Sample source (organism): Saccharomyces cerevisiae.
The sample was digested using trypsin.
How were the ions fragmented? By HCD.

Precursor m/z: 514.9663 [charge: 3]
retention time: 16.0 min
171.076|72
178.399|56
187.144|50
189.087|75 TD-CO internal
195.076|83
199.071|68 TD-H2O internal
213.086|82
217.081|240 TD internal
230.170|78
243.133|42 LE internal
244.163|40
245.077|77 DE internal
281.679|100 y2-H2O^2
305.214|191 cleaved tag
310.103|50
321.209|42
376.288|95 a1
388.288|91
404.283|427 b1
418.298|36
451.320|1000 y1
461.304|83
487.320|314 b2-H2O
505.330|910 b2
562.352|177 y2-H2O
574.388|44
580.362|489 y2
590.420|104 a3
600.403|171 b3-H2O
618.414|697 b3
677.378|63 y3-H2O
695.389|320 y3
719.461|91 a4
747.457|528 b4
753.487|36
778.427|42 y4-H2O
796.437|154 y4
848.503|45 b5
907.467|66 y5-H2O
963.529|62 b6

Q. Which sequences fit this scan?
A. [+304.2071]-VTLETDEK[+304.2071], 99%

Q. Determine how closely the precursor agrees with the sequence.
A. From the calculated m/z, 514.9672, an error of -1.8 ppm follows.

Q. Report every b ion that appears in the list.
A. b1, b2, b3, b4, b5 and b6.